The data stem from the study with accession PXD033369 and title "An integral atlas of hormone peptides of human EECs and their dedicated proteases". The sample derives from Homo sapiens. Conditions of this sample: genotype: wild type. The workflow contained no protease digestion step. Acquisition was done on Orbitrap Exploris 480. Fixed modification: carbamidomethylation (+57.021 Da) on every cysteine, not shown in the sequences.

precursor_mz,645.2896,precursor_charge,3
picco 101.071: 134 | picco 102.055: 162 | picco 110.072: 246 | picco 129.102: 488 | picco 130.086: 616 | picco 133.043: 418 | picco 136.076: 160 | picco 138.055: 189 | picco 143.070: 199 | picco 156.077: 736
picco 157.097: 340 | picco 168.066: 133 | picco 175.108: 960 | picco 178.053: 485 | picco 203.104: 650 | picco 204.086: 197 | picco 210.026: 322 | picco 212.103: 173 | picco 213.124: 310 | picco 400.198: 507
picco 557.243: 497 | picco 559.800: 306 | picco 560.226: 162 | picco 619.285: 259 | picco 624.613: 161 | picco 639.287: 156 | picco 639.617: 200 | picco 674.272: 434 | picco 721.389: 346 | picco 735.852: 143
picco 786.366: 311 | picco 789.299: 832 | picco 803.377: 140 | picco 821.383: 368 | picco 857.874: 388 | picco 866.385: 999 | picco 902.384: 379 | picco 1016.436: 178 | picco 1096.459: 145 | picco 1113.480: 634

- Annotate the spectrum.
  866.385,y14²⁺
175.108,a2
789.299,y6
156.077,y1
203.104,b2
1113.480,y9
400.198,y3
557.243,y9²⁺
674.272,y5
133.043,imm. C(cam)
857.874,y14-NH3²⁺
902.384,y7
821.383,b7
786.366,y13²⁺
110.072,imm. H
639.617,precursor-NH3³⁺
1016.436,y8
212.103,int PN
560.226,y4
639.287,precursor-H2O³⁺
1096.459,y9-NH3
803.377,b7-H2O
101.071,imm. Q

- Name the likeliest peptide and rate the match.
  TTCTKTQPNLDNCPFH (confidence 99%)

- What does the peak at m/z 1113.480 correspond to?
  At m/z 1113.480: y9, corresponding to the last 9 residues (PNLDNCPFH), charge 1+.

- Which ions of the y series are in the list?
  y1, y3, y4, y5, y6, y7, y8, y9, y13 and y14.

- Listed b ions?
  b2 and b7.

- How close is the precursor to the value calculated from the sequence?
  The error is +0.6 ppm, given a calculated m/z of 645.2892.